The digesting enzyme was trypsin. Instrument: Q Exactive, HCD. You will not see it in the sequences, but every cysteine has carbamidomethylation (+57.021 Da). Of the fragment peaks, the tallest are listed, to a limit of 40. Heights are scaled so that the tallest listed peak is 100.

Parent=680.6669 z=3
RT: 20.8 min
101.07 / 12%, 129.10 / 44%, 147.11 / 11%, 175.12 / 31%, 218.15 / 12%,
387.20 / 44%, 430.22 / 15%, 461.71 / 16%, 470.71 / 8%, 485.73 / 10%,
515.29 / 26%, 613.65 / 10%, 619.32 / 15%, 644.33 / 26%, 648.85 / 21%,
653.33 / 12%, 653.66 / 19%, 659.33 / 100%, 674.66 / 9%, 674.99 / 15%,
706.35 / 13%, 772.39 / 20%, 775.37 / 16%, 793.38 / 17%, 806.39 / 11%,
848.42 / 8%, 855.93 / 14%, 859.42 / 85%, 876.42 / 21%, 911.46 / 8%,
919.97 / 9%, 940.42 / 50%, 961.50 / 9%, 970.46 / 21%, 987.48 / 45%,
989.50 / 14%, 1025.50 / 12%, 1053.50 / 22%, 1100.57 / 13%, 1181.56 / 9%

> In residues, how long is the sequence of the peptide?
17 residues in total.

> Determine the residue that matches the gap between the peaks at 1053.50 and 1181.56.
It works out to 128.06, which fits glutamine (Q) (residue mass 128.06).

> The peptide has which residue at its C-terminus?
Arginine, written R.

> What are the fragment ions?
101.07 is Q immonium | 175.12 is y1 | 387.20 is y3 | 430.22 is y7++ | 461.71 is b8-H2O++ | 470.71 is b8++ | 485.73 is y8-NH3++ | 515.29 is y4 | 619.32 is b5 | 644.33 is y5 | 659.33 is precursor-CH4SO+++ | 674.66 is precursor-H2O+++ | 674.99 is precursor-NH3+++ | 706.35 is b6 | 772.39 is y6 | 775.37 is b7-H2O | 793.38 is b7 | 859.42 is y7 | 876.42 is b8-CH4SO | 940.42 is b8 | 970.46 is y8-NH3 | 987.48 is y8 | 989.50 is b9-CH4SO | 1025.50 is a9 | 1053.50 is b9 | 1100.57 is y9 | 1181.56 is b10

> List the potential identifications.
#1 ERYGISSM[Oxidation]IQSQEKPDR	99%

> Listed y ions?
y1, y3, y4, y5, y6, y7, y8 and y9.

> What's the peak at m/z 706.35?
m/z 706.35 is identified as b6, representing the first 6 residues (ERYGIS), charge 1+.

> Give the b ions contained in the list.
b5, b6, b7, b8, b9 and b10.

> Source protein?
Aspartate--tRNA ligase, cytoplasmic (DARS1, P14868), residues 27 to 43.